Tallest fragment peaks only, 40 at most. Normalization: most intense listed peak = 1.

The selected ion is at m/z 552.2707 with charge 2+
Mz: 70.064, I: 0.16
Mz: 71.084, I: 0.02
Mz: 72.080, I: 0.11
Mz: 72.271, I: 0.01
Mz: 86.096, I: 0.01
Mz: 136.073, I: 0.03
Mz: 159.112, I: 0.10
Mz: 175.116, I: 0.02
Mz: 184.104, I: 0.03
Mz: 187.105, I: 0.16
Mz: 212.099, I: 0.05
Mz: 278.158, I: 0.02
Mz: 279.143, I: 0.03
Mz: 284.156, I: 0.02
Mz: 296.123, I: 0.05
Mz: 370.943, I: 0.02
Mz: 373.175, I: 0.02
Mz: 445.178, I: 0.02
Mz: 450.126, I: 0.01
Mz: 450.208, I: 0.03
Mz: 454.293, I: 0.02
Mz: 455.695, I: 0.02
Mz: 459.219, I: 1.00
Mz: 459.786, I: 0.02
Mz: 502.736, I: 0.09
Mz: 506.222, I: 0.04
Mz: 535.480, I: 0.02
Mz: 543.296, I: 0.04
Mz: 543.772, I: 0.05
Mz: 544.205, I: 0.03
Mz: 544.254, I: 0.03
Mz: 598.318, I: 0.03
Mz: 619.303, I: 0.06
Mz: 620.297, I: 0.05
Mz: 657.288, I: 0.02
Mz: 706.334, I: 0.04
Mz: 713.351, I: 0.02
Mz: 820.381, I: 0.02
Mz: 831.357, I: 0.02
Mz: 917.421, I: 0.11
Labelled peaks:
ion	m/z
immonium P	70.06
immonium V	72.08
immonium L/I	86.10
a2	159.11
y1	175.12
b2	187.11
b3	284.16
y8-H2O(2+)	450.21
y8(2+)	459.22
y9(2+)	502.74
y4	506.22
b6	598.32
y5	619.30
y6	706.33
b7	713.35
y7	820.38
y8	917.42
Candidate: VSPNSLDESR, 99%
Elemental formula: C44H74N14O19 | Theoretical neutral mass: 1102.5255 Da | Error: +1.3 ppm | Bond coverage: 8 of 9 | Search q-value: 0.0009 | From protein: UspA domain-containing protein (L484_023651, W9RS34) | Residues: 40-49

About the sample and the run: Sample origin: Morus alba. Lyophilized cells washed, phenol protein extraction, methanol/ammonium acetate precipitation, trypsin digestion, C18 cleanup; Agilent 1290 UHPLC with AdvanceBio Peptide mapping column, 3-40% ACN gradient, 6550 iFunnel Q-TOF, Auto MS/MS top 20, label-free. Proteins were proteolysed with trypsin. Precursors were fragmented using CID; instrument: 6550 iFunnel Q-TOF LC/MS.